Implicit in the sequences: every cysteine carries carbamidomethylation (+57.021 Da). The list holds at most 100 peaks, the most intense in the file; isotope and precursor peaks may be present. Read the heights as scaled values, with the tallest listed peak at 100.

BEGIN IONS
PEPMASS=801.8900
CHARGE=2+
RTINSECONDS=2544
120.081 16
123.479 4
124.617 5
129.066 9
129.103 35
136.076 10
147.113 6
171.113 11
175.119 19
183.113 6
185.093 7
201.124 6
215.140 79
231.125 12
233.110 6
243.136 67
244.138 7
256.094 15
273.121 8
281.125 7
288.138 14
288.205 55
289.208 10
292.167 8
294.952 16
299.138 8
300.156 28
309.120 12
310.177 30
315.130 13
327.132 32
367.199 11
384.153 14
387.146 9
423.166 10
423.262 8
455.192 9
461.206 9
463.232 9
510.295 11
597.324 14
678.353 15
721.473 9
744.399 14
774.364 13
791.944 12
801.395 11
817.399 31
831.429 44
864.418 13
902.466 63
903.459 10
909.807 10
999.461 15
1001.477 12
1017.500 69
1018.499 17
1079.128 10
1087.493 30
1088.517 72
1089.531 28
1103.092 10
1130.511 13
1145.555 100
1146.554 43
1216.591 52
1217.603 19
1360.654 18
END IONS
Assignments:
y11: 1145.555
a2: 215.140
y10: 1088.517
y9: 1017.500
b2: 243.136
y8: 902.466
y12: 1216.591
y7: 831.429
y11 iso1: 1146.554
y1-H2O: 129.103
y2: 310.177
b3: 300.156
y12 iso1: 1217.603
y14: 1360.654
y9 iso1: 1018.499
F immonium: 120.081
y5: 597.324
y6: 744.399
int. AGAD: 315.130
y4: 510.295
Y immonium: 136.076
int. AG: 129.066
y3: 423.262
y2-H2O: 292.167
int. GSAG: 273.121
b2 iso1: 244.138
int. SL: 201.124
int. SL-H2O: 183.113
y1: 147.113
Candidates, best first: {"LEGSAGADASFSSLYK": "very high"}
Mods: none; Calculated mass: 1601.7573 Da; Mass error: +5.1 ppm; Intensity explained: 61%; Source protein: tRNA (guanine-N(7)-)-methyltransferase non-catalytic subunit WDR4 (WDR4, P57081); Residues: 347-362; Species: Homo sapiens; Neutral mass: 1601.765 Da

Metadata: Sample species: Homo sapiens. The fragmentation method was HCD.